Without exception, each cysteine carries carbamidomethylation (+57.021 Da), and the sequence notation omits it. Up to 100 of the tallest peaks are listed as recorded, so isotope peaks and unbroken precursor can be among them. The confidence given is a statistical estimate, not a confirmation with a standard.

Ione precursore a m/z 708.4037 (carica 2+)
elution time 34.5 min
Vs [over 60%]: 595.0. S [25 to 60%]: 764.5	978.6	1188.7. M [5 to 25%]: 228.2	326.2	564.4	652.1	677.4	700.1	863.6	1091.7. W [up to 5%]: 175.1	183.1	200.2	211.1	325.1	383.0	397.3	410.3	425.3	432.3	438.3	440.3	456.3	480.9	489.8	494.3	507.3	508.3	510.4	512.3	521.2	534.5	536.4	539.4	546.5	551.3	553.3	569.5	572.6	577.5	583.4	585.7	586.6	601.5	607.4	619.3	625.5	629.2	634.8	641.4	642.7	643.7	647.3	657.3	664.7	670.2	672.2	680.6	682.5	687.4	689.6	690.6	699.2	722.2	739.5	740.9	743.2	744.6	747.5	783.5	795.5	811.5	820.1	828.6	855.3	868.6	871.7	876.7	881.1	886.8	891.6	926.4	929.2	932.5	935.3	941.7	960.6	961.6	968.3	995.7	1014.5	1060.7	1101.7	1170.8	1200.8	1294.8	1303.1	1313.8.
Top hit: LNPLDVSLGGFKR [99%]
Formula: C64H106N18O18 | Intensity explained: 72% | Bond coverage: 9 of 12 | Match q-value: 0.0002
Interpreted peaks:
ion	m/z
b2-NH3	211.1
b2	228.2
b3	325.1
a4	410.3
y9²⁺	489.8
y4	507.3
b5-NH3	536.4
y5	564.4
y11²⁺	595.0
y12²⁺	652.1
y6	677.4
y7	764.5
y8	863.6
y9-NH3	961.6
y9	978.6
y10	1091.7
y11-H2O	1170.8
y11	1188.7

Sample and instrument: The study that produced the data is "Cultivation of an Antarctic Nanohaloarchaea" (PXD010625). Sample conditions: run type: fraction series; organism: Candidatus Nanohaloarchaeum antarcticus with Halorubrum lacusprofundi (enrichment co-culture); material: cells (whole cell protein extract); extract: SDS-PAGE gel slice, in-gel trypsin digest; fraction: gel slice 95-175 kDa. Proteins were subjected to digestion with trypsin. Mass spectrometer used: Orbitrap Fusion Lumos. Fragment tolerance: 0.5 m/z.